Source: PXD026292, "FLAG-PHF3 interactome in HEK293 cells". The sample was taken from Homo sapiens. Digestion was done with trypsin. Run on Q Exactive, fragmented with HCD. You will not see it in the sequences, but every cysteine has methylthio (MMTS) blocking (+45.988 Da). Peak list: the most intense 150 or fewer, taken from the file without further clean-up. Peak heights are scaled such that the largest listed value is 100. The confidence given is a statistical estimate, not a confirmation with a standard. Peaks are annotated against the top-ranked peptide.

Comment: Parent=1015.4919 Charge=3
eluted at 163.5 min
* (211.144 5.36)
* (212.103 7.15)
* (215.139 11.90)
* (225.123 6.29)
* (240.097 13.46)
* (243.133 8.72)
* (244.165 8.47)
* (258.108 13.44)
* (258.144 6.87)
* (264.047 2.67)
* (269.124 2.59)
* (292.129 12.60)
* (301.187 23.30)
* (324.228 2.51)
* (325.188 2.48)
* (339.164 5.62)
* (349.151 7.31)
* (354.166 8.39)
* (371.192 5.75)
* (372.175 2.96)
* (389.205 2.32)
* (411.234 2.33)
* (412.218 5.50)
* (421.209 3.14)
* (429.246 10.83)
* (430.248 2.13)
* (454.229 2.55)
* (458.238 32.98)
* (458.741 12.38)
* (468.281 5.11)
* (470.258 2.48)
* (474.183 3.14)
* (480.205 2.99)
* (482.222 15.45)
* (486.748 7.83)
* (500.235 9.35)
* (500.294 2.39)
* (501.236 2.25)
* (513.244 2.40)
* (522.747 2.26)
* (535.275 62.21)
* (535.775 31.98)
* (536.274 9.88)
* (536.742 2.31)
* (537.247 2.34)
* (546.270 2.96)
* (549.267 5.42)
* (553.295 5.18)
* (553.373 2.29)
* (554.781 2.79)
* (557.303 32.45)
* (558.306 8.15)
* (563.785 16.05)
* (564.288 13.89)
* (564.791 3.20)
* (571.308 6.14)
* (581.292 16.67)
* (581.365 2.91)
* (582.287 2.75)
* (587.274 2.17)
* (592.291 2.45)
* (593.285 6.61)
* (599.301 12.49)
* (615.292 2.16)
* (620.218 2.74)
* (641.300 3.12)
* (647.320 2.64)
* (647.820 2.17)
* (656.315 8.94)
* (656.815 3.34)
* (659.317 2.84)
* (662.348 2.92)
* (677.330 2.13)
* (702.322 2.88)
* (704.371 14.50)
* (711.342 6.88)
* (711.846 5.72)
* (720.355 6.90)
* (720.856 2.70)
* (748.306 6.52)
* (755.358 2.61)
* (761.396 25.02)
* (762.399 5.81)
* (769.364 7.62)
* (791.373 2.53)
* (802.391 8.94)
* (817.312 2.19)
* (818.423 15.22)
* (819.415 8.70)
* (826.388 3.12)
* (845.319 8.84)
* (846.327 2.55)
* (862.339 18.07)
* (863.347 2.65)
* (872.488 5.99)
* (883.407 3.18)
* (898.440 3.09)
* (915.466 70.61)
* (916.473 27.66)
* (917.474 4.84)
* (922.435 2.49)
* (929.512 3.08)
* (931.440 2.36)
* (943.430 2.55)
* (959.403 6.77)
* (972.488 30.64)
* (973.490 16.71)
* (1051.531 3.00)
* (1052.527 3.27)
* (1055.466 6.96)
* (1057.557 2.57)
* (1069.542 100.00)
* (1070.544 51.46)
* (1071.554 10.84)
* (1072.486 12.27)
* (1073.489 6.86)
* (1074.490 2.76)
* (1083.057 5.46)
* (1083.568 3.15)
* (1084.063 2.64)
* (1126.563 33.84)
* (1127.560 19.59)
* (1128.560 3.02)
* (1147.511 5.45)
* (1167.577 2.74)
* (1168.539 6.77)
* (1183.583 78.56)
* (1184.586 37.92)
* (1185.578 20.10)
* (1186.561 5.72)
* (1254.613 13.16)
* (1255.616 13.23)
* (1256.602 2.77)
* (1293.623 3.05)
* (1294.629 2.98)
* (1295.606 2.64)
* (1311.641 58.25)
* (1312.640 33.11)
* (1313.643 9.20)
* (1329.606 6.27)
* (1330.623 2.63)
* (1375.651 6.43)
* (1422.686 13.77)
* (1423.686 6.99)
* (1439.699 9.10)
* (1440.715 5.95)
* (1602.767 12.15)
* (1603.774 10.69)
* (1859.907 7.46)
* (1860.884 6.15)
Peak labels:
| m/z | ion |
|---|---|
| 244.17 | y2 +PK |
| 301.19 | y3 +G |
| 429.25 | y4 +Q |
| 557.30 | y6 +GA |
| 704.37 | y7 +F |
| 761.40 | y8 +G |
| 818.42 | y9 +G |
| 915.47 | y10 +P |
| 458.24 | y10²⁺ |
| 972.49 | y11 +G |
| 486.75 | y11²⁺ |
| 1069.54 | y12 +P |
| 535.28 | y12²⁺ |
| 1126.56 | y13 +G |
| 563.79 | y13²⁺ |
| 1183.58 | y14 +G |
| 592.29 | y14²⁺ |
| 1254.61 | y15 +A |
| 1311.64 | y16 +G |
| 1439.70 | y17 +Q |
| 720.36 | y17²⁺ |
| 1602.77 | y18 +Y |
| 1859.91 | y21 +SGL |
| 243.13 | b2 +EL |
| 372.18 | b3 +E |
| 500.24 | b4 +Q |
| 599.30 | b5 +V |
| 748.31 | b6 +C |
| 862.34 | b7 +N |
| 959.40 | b8 +P |
| 1072.49 | b9 +I |
| 1329.61 | b12 +ISG |
| 411.23 | y4-H2O |
| 412.22 | y4-NH3 |
| 898.44 | y10-NH3 |
| 1422.69 | y17-NH3 |
| 1083.06 | y24-H2O²⁺ |
| 225.12 | b2-H2O |
| 354.17 | b3-H2O |
| 482.22 | b4-H2O |
| 581.29 | b5-H2O |
| 845.32 | b7-NH3 |
| 1168.54 | b10-NH3 |
| 215.14 | a2 |
| 571.31 | a5 |
| 211.14 | internal-PI |
| 212.10 | internal-NP |
| 240.10 | internal-EQ-H2O |
| 258.11 | internal-EQ |
| 258.14 | internal-ISG |
| 264.05 | internal-CN |
| 269.12 | internal-GGPG |
| 292.13 | internal-YQ |
| 324.23 | internal-PII |
| 325.19 | internal-NPI |
| 349.15 | internal-YQG |
| 371.19 | internal-LEQ |
| 421.21 | internal-SGLY |
| 468.28 | internal-PIISG |
| 470.26 | internal-LEQV |
| 474.18 | internal-CNPI |
| 513.24 | internal-PGPGGF |
| 581.37 | internal-PIISGL |
| 430.25 | y4 13C |
| 458.74 | y10²⁺ 13C |
| 501.24 | b4 13C |
| 535.78 | y12²⁺ 13C |
| 536.27 | y12²⁺ 13C2 |
| 558.31 | y6 13C |
| 564.29 | y13²⁺ 13C |
| 564.79 | y13²⁺ 13C2 |
| 720.86 | y17²⁺ 13C |
| 762.40 | y8 13C |
| 846.33 | b7-NH3 13C |
| 863.35 | b7 13C |
| 916.47 | y10 13C |
| 917.47 | y10 13C2 |
| 973.49 | y11 13C |
| 1070.54 | y12 13C |
| 1071.55 | y12 13C2 |
| 1073.49 | b9 13C |
| 1074.49 | b9 13C2 |
| 1083.57 | y24-H2O²⁺ 13C |
| 1084.06 | y24-H2O²⁺ 13C2 |
| 1127.56 | y13 13C |
| 1128.56 | y13 13C2 |
| 1184.59 | y14 13C |
| 1255.62 | y15 13C |
| 1312.64 | y16 13C |
| 1313.64 | y16 13C2 |
| 1423.69 | y17-NH3 13C |
| 1440.72 | y17 13C |
| 1603.77 | y18 13C |
Likeliest peptide: ELEQVCNPIISGLYQGAGGPGPGGFGAQGPK
Probability correct: 99%
Not ruled out: none in contention
Mods: only the fixed ones | Elemental formula: C133H206N36O42S2 | Calculated mass: 3043.4532 Da | Mass error: +0.2 ppm | Explained intensity: 85% | Cleavages seen: 26 of 30 | Source protein: Heat shock 70 kDa protein 1A (HSPA1A, P0DMV8) | Residues: 598-628 | Neutral mass: 3043.454 Da | Order not fixed by the main ion series: E1-L2, S11-G12, G26-A27, P30-K31